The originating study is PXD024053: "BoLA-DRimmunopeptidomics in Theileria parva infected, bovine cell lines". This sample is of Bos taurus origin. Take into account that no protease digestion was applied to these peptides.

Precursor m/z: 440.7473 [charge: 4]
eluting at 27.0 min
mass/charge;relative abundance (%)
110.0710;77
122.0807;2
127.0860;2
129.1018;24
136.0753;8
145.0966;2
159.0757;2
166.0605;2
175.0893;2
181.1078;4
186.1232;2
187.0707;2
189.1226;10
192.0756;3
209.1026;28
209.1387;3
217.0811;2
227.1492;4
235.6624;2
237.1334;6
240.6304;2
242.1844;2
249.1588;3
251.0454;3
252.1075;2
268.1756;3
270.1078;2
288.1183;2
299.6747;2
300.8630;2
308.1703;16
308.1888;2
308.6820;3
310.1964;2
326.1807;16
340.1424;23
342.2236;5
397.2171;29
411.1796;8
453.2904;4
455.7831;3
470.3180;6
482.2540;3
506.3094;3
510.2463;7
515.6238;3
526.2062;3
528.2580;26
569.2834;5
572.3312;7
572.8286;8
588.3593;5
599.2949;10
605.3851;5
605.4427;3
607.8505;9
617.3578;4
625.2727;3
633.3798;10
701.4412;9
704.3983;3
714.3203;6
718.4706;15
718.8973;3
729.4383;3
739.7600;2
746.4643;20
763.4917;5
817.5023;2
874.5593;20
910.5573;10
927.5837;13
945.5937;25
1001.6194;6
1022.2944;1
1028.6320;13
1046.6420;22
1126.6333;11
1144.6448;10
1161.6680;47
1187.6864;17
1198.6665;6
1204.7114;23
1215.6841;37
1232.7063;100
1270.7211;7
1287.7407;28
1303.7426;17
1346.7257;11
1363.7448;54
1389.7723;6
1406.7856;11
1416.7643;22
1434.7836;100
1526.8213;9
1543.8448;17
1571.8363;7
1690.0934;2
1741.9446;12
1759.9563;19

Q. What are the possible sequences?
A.
#1 KRGKYIKATDAMAHVA (0.99)

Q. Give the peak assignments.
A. y_2+ 189.1226, y_3+ 326.1807, y_4+ 397.2171, y_5+ 528.2580, y_6+ 599.2949, y_7+ 714.3203, b_3+ 342.2236, b_4+ 470.3180, b_4++ 235.6624, b_5+ 633.3798, b_6+ 746.4643, b_7+ 874.5593, b_8+ 945.5937, b_9+ 1046.6420, b_10+ 1161.6680, b_11+ 1232.7063, b_12+ 1363.7448, b_13+ 1434.7836, b_14+ 1571.8363, y_3-H2O+ 308.1703, b_2-NH3+ 268.1756, b_4-NH3+ 453.2904, b_4-NH3++ 227.1492, b_5-H2O++ 308.1888, b_5-NH3++ 308.6820, b_6-NH3+ 729.4383, b_8-H2O+ 927.5837, b_9-H2O+ 1028.6320, b_10-NH3+ 1144.6448, b_10-H2O++ 572.3312, b_10-NH3++ 572.8286, b_11-NH3+ 1215.6841, b_11-H2O++ 607.8505, b_12-NH3+ 1346.7257, b_13-H2O+ 1416.7643, a_5+ 605.3851, a_6+ 718.4706, a_11+ 1204.7114, a_13+ 1406.7856, a_14+ 1543.8448, parent+ 1759.9563, int(DA-CO) 159.0757, int(AH-CO) 181.1078, int(GK) 186.1232, int(DA) 187.0707, int(AH) 209.1026, int(HV-CO) 209.1387, int(TD) 217.0811, int(HV) 237.1334, int(IK) 242.1844, int(ATD-H2O) 270.1078, int(ATD) 288.1183, int(MAH) 340.1424, int(AMAH) 411.1796, imm H 110.0710, imm Y 136.0753

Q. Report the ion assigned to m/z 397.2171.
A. At m/z 397.2171: y_4+, corresponding to the last 4 residues (AHVA), charge 1+.

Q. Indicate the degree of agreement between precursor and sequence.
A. Against the calculated m/z of 440.7464, the error is +2.1 ppm.

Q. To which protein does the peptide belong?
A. Oxaloacetate tautomerase FAHD2B, mitochondrial (FAHD2B, Q2KIB0), residues 168 to 183 (other genes whose proteins hold it: 1).